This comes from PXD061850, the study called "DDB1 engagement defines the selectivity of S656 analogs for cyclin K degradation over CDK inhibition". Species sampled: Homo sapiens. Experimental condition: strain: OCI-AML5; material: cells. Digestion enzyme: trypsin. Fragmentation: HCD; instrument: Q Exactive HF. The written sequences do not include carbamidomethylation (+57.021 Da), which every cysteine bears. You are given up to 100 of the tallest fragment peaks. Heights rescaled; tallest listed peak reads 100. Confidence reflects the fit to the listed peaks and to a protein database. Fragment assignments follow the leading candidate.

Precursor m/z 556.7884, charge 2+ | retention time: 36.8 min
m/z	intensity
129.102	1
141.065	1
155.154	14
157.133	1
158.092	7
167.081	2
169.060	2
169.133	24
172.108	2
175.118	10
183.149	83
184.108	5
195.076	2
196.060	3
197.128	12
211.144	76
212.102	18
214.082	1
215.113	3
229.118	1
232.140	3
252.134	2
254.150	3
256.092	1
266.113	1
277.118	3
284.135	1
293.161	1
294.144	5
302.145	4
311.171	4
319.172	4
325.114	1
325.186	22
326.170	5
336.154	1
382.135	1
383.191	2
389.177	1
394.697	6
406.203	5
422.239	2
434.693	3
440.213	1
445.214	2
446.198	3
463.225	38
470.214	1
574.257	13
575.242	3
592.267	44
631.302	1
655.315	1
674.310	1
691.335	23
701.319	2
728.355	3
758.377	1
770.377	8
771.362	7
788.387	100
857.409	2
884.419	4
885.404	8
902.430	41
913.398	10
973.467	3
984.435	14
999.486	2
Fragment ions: 175.118 is y1, 232.140 is y2, 319.172 is y3, 406.203 is y4, 463.225 is y5, 592.267 is y6, 691.335 is y7, 788.387 is y8, 394.697 is y8^2, 902.430 is y9, 973.467 is y10, 211.144 is b2, 325.186 is b3, 422.239 is b4, 158.092 is y1-17, 215.113 is y2-17, 302.145 is y3-17, 389.177 is y4-17, 445.214 is y5-18, 446.198 is y5-17, 574.257 is y6-18, 575.242 is y6-17, 674.310 is y7-17, 770.377 is y8-18, 771.362 is y8-17, 884.419 is y9-18, 885.404 is y9-17, 183.149 is a2, 169.133 is PV-28 internal, 184.108 is NP-28 internal, 197.128 is PV internal, 212.102 is NP internal, 229.118 is VE internal, 311.171 is NPV internal, 326.170 is PVE internal, 383.191 is PVEG internal, 440.213 is NPVE internal
Leading candidate: [Delta:H(2)C(2)]-IANPVEGSSGR (confidence 85%)
PTMs: an acetaldehyde adduct on the N-terminus
Explained intensity: 87%
Bond coverage: 10 of 10
Protein's organism: Homo sapiens
Neutral mass: 1111.562 Da
Order taken from the database: none